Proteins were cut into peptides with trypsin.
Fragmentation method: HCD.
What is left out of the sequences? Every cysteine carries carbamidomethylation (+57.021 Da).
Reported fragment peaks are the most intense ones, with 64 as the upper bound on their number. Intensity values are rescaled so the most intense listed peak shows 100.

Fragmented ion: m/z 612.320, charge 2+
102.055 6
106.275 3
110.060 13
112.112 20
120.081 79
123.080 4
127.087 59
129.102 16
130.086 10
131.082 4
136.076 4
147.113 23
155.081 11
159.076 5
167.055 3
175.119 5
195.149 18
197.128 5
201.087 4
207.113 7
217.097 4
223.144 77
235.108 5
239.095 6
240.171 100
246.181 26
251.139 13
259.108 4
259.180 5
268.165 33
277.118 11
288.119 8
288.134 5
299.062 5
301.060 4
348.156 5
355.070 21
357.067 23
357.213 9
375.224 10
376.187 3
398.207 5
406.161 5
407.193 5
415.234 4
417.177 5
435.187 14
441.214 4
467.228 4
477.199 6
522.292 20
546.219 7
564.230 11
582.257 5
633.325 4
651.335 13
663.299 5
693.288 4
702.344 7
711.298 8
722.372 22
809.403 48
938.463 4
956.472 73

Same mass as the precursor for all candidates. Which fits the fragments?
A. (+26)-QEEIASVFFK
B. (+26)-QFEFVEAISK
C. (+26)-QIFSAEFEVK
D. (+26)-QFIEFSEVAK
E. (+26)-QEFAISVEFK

C: (+26)-QIFSAEFEVK.

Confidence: 0.85
Annotated peaks: y1 147.113, y2 246.181, y3 375.224, y4 522.292, y5 651.335, y6 722.372, y7 809.403, y8 956.472, b1 155.081, b2 268.165, b3 415.234, b6 702.344, y1-H2O 129.102, y1-NH3 130.086, y3-H2O 357.213, y5-H2O 633.325, y8-H2O 938.463, b2-NH3 251.139, b3-NH3 398.207, a1 127.087, a2 240.171, int. SA-CO 131.082, int. SA 159.076, int. AE 201.087, int. FS-CO 207.113, int. FS-H2O 217.097, int. FS 235.108, int. EF-H2O 259.108, int. EF 277.118, int. SAE 288.119, int. AEF 348.156, int. FEV 376.187, int. EFE 406.161, int. FSAE 435.187, int. AEFE 477.199, Imm-E 102.055, Imm-F 120.081